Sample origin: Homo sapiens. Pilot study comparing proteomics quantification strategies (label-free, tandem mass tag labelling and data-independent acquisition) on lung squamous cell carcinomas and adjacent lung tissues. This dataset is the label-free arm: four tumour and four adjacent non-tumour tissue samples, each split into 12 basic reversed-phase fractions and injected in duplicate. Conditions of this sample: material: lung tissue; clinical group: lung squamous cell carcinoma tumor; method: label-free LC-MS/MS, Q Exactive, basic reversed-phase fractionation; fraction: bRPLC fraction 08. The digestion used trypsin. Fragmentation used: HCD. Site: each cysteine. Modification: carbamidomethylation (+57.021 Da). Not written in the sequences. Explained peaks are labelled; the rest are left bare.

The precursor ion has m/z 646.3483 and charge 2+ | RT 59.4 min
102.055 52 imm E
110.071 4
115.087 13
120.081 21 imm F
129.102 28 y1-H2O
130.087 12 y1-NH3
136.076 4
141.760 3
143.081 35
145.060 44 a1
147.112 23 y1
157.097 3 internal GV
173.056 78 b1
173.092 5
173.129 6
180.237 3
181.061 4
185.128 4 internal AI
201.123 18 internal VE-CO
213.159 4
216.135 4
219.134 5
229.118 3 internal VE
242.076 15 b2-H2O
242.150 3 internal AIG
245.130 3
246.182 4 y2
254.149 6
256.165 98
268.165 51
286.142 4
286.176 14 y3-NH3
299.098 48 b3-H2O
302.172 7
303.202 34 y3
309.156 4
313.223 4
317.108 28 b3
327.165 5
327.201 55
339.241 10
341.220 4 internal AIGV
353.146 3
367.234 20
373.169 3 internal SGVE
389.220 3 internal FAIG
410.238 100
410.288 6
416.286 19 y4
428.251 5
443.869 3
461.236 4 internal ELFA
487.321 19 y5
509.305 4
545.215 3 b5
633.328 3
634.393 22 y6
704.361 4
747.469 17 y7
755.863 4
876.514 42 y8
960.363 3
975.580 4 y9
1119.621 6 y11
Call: [+43.0058]-ESGVELFAIGVK - 0.99
PTMs: carbamylation on the N-terminus
Calculated monoisotopic mass: 1290.6820 Da
Mass error: +0.1 ppm
Share of listed intensity explained: 54%
Bonds covered: 10 of 11
Source protein: Collagen alpha-1(XIV) chain (COL14A1, Q05707)
Position in protein: 284-295
Protein's organism: Homo sapiens